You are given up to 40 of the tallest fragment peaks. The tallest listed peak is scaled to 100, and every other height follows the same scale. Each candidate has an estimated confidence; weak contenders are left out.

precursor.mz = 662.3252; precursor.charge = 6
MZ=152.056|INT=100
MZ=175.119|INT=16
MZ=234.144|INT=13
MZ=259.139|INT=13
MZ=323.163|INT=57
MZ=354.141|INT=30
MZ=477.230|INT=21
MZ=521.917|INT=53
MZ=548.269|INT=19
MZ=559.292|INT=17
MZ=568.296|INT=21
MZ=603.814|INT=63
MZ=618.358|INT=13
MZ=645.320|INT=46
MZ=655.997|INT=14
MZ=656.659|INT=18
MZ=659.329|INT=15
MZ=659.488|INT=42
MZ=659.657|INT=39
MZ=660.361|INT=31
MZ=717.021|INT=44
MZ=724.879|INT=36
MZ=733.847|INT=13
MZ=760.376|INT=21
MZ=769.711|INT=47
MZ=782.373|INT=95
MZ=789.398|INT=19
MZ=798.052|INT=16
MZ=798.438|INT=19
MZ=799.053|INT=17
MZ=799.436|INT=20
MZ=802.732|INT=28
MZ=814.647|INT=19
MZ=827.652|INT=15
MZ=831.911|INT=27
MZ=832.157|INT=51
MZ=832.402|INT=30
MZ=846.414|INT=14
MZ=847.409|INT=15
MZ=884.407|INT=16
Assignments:
y2: 234.144
y6^2: 323.163
b3: 354.141
y4: 477.230
y14^3: 521.917
y5: 548.269
b10-H2O^2: 559.292
b10^2: 568.296
b11^2: 603.814
y6: 645.320
p-H2O^6: 659.329
p-NH3^6: 659.488
p-NH3^6 13C: 659.657
b12^2: 660.361
y19^3: 717.021
b13^2: 724.879
y13^2: 733.847
b20^3: 769.711
y14^2: 782.373
b14^2: 789.398
y21^3: 798.052
b21^3: 802.732
y15^2: 831.911
b15^2: 846.414
Candidate: SEHLSVRPQTALEENETQKEVPQDQHLEAPADQSK
Match confidence: 0.90
Modified residues: none; Precursor mass error: -1.8 ppm; Explained intensity: 67%

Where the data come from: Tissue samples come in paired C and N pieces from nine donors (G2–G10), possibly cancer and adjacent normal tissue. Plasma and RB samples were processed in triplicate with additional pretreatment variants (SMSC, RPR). Enzyme: trypsin. Note that fragmentation was by HCD.